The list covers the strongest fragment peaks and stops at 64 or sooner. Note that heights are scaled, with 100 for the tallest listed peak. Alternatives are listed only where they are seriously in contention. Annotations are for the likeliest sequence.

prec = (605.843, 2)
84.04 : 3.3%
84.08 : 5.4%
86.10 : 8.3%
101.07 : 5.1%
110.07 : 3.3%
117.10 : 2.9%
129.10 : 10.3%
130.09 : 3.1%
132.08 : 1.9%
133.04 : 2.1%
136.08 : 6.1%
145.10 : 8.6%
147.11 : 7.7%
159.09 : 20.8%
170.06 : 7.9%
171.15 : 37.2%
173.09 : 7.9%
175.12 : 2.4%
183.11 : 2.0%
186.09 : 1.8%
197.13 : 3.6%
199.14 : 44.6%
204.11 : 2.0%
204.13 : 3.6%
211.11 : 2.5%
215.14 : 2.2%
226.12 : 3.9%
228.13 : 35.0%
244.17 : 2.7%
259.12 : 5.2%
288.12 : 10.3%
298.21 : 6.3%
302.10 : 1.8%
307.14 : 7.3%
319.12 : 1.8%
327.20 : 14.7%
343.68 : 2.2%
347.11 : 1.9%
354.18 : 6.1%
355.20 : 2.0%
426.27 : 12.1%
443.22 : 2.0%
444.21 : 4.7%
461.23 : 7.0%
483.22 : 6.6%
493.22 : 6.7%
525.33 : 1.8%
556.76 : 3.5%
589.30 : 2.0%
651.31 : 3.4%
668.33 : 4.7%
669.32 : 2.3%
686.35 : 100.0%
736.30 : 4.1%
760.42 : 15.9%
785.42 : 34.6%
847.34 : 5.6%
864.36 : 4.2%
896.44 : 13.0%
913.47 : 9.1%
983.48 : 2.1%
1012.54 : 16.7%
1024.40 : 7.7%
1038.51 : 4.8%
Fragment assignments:
m/z 147.11: y1 +K
m/z 204.13: y2 +G
m/z 461.23: y4 +QE
m/z 589.30: y5 +Q
m/z 686.35: y6 +P
m/z 343.68: y6²⁺
m/z 785.42: y7 +V
m/z 913.47: y8 +Q
m/z 1012.54: y9 +V
m/z 199.14: b2 +VV
m/z 298.21: b3 +V
m/z 426.27: b4 +Q
m/z 525.33: b5 +V
m/z 129.10: y1-H2O
m/z 130.09: y1-NH3
m/z 443.22: y4-H2O
m/z 444.21: y4-NH3
m/z 668.33: y6-H2O
m/z 669.32: y6-NH3
m/z 896.44: y8-NH3
m/z 171.15: a2
m/z 197.13: internal VP
m/z 226.12: internal PQ
m/z 228.13: internal VQ
m/z 327.20: internal VVQ
m/z 354.18: internal PQQ
m/z 483.22: internal PQQE
m/z 84.04: E-H2O immonium
m/z 84.08: K-NH3 immonium
m/z 101.07: Q immonium
Top hit: VVVQVPQQEGK, very high, 99%
Modifications: none
Explained intensity: 70%
Bond coverage: 8 of 10
Protein match: Enoyl reductase (ER) domain-containing protein (SMACR_01624, A0A8S9A326)
Protein positions: 324-334
Residues whose order the peaks leave open: Q8-E9

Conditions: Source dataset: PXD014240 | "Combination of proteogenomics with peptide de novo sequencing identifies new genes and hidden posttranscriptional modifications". The biological source of the sample is Sordaria macrospora. Recorded for this sample: strain: R19027 (wild type); genotype: wild type; genome: PRJNA391581; material: mycelium; time: 7 days; medium: BMM liquid medium; method: trypsin digestion, pH 8. The enzyme used for digestion was trypsin.